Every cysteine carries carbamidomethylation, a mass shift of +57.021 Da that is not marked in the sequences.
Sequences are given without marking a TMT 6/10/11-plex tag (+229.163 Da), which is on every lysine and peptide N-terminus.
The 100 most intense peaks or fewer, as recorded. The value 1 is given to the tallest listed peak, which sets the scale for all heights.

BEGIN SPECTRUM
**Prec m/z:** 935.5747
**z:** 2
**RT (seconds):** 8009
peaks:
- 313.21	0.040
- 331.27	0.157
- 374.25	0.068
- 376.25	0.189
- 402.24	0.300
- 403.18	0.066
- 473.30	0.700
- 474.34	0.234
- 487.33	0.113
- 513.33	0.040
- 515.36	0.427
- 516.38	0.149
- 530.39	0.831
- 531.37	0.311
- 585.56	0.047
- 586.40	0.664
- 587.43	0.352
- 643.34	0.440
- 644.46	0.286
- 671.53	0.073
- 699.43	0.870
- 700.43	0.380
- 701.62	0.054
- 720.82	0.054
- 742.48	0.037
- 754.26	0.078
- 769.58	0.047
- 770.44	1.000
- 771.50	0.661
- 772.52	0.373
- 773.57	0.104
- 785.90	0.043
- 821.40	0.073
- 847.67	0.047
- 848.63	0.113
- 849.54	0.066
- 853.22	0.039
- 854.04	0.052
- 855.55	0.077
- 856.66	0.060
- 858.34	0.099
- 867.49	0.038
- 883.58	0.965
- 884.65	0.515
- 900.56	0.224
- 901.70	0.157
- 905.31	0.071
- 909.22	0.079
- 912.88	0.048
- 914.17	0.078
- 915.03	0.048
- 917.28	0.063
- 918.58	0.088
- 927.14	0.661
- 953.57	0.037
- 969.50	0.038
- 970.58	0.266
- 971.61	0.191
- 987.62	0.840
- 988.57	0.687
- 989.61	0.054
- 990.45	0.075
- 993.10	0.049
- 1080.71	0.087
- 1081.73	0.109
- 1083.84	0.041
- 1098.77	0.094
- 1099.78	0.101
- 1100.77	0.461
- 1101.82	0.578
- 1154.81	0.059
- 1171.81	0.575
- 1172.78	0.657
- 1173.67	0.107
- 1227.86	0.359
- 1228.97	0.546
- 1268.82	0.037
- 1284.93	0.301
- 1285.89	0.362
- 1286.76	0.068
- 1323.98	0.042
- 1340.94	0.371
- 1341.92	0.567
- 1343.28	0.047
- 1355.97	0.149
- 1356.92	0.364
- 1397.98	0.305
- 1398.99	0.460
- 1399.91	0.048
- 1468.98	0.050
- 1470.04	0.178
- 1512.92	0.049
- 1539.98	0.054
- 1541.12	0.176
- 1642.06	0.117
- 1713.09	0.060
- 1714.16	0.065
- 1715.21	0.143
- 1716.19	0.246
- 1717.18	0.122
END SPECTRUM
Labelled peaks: 376.25 -> y1 +K; 473.30 -> y2 +P; 530.39 -> y3 +G; 643.34 -> y4 +L; 900.56 -> y6 +QE; 987.62 -> y7 +S; 1100.77 -> y8 +I; 1171.81 -> y9 +A; 1284.93 -> y10 +L; 1355.97 -> y11 +A; 1468.98 -> y12 +L; 1539.98 -> y13 +A; 331.27 -> b1 +T; 402.24 -> b2 +A; 515.36 -> b3 +L; 586.40 -> b4 +A; 699.43 -> b5 +L; 770.44 -> b6 +A; 883.58 -> b7 +I; 970.58 -> b8 +S; 1098.77 -> b9 +Q; 1227.86 -> b10 +E; 1340.94 -> b11 +L; 1397.98 -> b12 +G; 513.33 -> y3-NH3; 969.50 -> y7-H2O; 1154.81 -> y9-NH3; 1080.71 -> b9-H2O; 1081.73 -> b9-NH3; 1323.98 -> b11-NH3; 374.25 -> a2; 487.33 -> a3; 671.53 -> a5; 742.48 -> a6; 855.55 -> a7; 403.18 -> b2 M+1; 474.34 -> y2 M+1; 516.38 -> b3 M+1; 531.37 -> y3 M+1; 700.43 -> b5 M+1; 884.65 -> b7 M+1; 901.70 -> y6 M+1; 971.61 -> b8 M+1
Best match: TALALAISQELGPK
How sure: 99%
Other possibilities: -
Mods: only the fixed ones; Molecular formula: C79[13C]8H150N18[15N]2O24; Precursor error: +0.4 ppm; Matched intensity: 57%; Taxon: Paratrimastix pyriformis; Measured neutral mass: 1869.135 Da

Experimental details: The sample is from Paratrimastix pyriformis. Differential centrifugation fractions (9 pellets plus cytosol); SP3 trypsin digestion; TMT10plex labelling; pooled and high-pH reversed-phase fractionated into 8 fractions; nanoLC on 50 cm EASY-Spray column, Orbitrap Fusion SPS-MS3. Conditions of this sample: material: cells; tmt channels: differential centrifugation subcellular fractions (LOPIT). Digested with trypsin. Mass spectrometer: Orbitrap Fusion. Fragmentation method: CID. Low-resolution MS/MS; allow 0.5 m/z on fragment masses.